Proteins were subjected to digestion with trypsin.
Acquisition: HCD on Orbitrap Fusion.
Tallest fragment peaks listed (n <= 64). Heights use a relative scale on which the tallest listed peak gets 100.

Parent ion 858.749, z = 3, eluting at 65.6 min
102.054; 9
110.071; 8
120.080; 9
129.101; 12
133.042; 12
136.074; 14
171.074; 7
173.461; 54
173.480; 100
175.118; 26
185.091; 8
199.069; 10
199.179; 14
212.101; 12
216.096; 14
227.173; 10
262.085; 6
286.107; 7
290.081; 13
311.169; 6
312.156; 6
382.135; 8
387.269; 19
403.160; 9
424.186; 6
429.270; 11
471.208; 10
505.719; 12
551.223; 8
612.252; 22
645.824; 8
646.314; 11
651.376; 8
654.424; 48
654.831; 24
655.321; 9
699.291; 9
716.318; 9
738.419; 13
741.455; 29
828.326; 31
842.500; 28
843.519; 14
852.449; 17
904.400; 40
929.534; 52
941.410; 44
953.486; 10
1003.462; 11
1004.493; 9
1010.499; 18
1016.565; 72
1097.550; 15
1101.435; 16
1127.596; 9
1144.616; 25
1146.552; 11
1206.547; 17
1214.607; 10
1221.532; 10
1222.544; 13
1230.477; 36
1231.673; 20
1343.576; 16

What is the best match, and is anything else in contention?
{"HSQC[+57.0215]VSELC[+57.0215]ELSQSSTSPAVLVR": 0.99}

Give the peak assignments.
- Imm-E, 102.05
- Imm-H, 110.07
- Imm-C(cam), 133.04
- y1, 175.12
- internal SP, 185.09
- internal SQ, 216.10
- y3, 387.27
- internal ELC[+57.0215], 403.16
- b8^2, 471.21
- b9^2, 551.22
- b5, 612.25
- y6, 654.42
- b6, 699.29
- y7, 741.46
- b7, 828.33
- y8, 842.50
- y9, 929.53
- b8, 941.41
- y10, 1016.57
- b9, 1101.44
- y11-NH3, 1127.60
- y11, 1144.62
- b10, 1230.48
- b11, 1343.58

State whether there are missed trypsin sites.
No.